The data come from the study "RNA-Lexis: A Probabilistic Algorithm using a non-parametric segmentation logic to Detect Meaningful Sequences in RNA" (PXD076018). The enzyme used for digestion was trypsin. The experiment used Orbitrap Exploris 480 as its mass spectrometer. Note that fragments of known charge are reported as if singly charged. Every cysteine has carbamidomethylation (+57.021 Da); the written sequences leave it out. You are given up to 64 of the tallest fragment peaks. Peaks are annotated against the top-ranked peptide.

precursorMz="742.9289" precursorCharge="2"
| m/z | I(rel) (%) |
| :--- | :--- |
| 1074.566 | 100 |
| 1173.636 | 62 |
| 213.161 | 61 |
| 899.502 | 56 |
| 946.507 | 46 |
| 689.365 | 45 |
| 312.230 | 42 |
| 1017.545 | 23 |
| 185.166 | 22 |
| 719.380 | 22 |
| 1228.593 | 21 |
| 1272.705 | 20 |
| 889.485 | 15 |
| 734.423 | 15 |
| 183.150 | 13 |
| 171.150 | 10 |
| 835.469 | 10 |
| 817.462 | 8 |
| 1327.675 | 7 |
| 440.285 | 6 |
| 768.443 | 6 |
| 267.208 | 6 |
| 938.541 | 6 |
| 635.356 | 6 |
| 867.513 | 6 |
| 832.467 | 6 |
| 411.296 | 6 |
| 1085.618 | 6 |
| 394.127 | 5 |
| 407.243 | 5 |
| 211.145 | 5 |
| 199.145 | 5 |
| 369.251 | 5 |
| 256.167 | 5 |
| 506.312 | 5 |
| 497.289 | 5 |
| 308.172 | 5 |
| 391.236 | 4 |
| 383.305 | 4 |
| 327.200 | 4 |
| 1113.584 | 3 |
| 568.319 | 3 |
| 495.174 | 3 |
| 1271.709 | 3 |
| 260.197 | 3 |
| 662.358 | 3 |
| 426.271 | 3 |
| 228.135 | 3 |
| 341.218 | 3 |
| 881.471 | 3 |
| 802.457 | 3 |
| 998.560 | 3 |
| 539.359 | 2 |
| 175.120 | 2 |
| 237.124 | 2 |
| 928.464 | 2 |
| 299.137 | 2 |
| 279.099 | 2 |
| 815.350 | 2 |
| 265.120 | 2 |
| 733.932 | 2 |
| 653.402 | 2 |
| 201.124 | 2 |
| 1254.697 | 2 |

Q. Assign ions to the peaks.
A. y11+ (1074.57) | y12+ (1173.64) | b2+ (213.16) | y9+ (946.51) | b3+ (312.23) | y10+ (1017.55) | a2+ (185.17) | y6+ (719.38) | y13+ (1272.71) | y8+ (889.49) | prec-NH3++ (734.42) | internal-VV-CO (171.15) | y7+ (832.47) | b4+ (411.30) | internal-VV (199.15) | internal-LVVG (369.25) | internal-VVG (256.17) | a4+ (383.31) | y2+ (260.20) | y5+ (662.36) | internal-VGA (228.14) | b6+ (539.36) | prec-H2O++ (733.93) | b8+ (653.40) | y13-H2O+ (1254.70)

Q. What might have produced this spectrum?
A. VLVVGAGGIGCELLK (confidence 99%)